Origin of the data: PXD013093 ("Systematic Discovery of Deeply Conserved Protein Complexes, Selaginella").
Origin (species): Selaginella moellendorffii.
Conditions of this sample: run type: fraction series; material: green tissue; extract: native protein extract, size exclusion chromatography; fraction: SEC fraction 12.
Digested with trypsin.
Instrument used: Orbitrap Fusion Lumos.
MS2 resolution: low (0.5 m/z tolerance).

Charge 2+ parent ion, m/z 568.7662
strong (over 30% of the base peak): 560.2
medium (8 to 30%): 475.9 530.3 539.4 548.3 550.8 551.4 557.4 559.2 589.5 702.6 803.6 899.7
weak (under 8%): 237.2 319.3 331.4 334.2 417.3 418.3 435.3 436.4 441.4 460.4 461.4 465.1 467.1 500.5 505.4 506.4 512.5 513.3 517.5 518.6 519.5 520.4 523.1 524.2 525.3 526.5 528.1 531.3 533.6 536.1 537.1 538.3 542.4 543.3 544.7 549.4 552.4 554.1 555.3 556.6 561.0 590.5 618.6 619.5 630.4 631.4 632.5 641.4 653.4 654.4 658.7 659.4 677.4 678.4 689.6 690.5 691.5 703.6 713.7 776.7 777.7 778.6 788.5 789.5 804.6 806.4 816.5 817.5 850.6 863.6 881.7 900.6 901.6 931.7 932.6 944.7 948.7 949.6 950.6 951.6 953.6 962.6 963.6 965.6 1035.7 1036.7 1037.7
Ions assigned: 331.4: y3 | 460.4: y4 | 461.4: y4 13C | 475.9: y8^2 | 530.3: b5-18 | 531.3: b5-18 13C | 548.3: b5 | 549.4: b5 13C | 560.2: p-18^2 | 589.5: y5 | 590.5: y5 13C | 659.4: b6-18 | 677.4: b6 | 678.4: b6 13C | 702.6: y6 | 703.6: y6 13C | 788.5: b7-18 | 789.5: b7-18 13C | 803.6: y7 | 804.6: y7 13C | 944.7: b9-18 | 962.6: b9 | 963.6: b9 13C
Top hit: ADM[Oxidation]TLEEGVR
Confidence: 0.99
Also possible: -
Modified residues: oxidation on M3; Molecular formula: C45H77N13O19S; Calculated mass: 1135.5179 Da; Share of listed intensity explained: 48%; Observed mass: 1135.518 Da; Residues whose order the peaks leave open: A1-D2, G8-V9